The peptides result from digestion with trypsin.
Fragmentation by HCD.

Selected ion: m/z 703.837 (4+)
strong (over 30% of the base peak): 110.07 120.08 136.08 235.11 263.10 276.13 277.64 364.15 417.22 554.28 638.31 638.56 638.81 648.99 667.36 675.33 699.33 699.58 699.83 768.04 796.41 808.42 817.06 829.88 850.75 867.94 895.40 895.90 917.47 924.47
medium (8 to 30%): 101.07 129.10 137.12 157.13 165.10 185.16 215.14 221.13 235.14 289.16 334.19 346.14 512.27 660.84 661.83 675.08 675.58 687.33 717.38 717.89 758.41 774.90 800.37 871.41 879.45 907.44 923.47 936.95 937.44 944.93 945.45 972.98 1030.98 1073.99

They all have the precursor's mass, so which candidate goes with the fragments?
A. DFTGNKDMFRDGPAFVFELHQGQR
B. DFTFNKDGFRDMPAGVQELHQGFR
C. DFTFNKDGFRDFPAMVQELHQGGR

Answer: C (DFTFNKDGFRDFPAMVQELHQGGR). Count the b and y ions that match: 4 for A, 8 for B and 21 for C.

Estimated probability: 0.99
Peak annotations:
| m/z | ion |
|---|---|
| 101.07 | Q immonium |
| 110.07 | H immonium |
| 120.08 | F immonium |
| 235.11 | a2 |
| 263.10 | b2 |
| 277.64 | y5^2 |
| 289.16 | y3 |
| 334.19 | y6^2 |
| 346.14 | b3-H2O |
| 364.15 | b3 |
| 417.22 | y4 |
| 512.27 | y9^2 |
| 554.28 | y5 |
| 638.31 | y22^4 |
| 638.56 | y22^4 M+1 |
| 638.81 | y22^4 M+2 |
| 648.99 | y17^3 |
| 661.83 | y12^2 |
| 667.36 | y6 |
| 675.08 | y23^4 |
| 675.33 | y23^4 M+1 |
| 687.33 | y18^3 |
| 699.33 | p-H2O^4 |
| 699.58 | p-NH3^4 |
| 699.83 | p-NH3^4 M+1 |
| 768.04 | y20^3 |
| 796.41 | y7 |
| 817.06 | y21^3 |
| 829.88 | b14^2 |
| 850.75 | y22^3 |
| 895.40 | b15^2 |
| 895.90 | b15^2 M+1 |
| 907.44 | y8-NH3 |
| 924.47 | y8 |
| 944.93 | b16^2 |
| 972.98 | y17^2 |